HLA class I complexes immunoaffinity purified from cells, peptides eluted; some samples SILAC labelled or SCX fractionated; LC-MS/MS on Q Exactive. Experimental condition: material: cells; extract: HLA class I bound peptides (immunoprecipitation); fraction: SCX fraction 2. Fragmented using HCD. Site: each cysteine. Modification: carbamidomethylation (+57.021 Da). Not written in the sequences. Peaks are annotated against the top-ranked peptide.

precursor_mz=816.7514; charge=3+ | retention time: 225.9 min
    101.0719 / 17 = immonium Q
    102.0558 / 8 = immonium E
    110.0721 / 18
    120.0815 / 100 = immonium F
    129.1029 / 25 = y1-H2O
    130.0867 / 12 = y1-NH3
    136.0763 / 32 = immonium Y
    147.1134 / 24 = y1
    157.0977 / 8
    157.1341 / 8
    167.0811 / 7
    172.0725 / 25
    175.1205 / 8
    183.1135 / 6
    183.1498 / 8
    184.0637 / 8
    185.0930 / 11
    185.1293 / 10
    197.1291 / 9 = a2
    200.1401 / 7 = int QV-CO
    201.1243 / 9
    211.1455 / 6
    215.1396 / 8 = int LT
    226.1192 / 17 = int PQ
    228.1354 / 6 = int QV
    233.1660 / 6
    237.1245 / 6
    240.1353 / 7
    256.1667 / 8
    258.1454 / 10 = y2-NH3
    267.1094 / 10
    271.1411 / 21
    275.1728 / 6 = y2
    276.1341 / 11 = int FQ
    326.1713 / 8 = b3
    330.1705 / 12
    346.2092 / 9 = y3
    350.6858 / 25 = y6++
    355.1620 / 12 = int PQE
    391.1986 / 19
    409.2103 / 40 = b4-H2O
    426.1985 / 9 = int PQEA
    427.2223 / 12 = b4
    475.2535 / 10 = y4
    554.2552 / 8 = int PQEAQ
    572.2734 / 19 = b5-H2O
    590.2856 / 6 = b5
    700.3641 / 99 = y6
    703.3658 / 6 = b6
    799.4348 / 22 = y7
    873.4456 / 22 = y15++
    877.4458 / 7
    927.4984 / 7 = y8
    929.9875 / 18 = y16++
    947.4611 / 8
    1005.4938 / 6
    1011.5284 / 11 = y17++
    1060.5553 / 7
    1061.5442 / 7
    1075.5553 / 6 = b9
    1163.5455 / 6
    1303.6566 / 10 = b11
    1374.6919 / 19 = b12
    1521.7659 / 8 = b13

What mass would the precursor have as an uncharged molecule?
Taking the proton mass 1.00728 off the m/z and then multiplying by 3 gives 2447.232 Da.

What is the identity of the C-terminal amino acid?
Lysine [K].

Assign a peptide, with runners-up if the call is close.
(pyro)-QLTTYLTDRIDAFQVPQEAQK [0.99]

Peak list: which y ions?
y1, y2, y3, y4, y6, y7, y8, y15, y16 and y17.

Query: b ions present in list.
b3, b4, b5, b6, b9, b11, b12 and b13.